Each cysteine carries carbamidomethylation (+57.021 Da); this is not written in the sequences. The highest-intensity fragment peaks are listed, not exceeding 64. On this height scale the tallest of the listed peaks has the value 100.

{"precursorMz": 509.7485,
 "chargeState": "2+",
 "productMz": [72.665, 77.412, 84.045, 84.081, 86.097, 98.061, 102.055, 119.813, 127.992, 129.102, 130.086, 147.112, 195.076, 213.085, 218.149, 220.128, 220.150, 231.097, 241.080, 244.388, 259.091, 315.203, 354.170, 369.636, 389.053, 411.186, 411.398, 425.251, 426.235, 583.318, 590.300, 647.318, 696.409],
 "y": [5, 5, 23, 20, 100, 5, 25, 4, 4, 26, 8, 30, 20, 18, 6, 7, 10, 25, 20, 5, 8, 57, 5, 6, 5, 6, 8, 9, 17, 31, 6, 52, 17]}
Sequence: EELGM[Oxidation]QPAK
How sure: high, 99%
Modified residues: oxidation on M5 | Formula: C42H71N11O16S | Precursor mass error: +2.3 ppm | Matched intensity: 83% | Precursor neutral mass: 1017.482 Da | Order taken from the database: M5-Q6
Peak annotations:
  147.112 y1 +K
  218.149 y2 +A
  315.203 y3 +P
  590.300 y5 +M[Oxidation]Q
  647.318 y6 +G
  259.091 b2 +EE
  129.102 y1-H2O
  130.086 y1-NH3
  425.251 y4-H2O
  426.235 y4-NH3
  583.318 y6-CH4SO
  696.409 y7-CH4SO
  241.080 b2-H2O
  354.170 b3-H2O
  411.186 b4-H2O
  102.055 a1
  231.097 a2
  84.045 Imm-E-H2O
  84.081 Imm-K-NH3
  86.097 Imm-L/I

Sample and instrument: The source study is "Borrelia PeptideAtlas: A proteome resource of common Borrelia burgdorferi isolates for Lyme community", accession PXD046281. The biological source of the sample is Borreliella burgdorferi. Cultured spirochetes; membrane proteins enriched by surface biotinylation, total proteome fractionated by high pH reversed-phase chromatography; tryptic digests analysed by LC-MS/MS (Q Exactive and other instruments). Recorded for this sample: strain: B31-5A4; method: Q Exactive.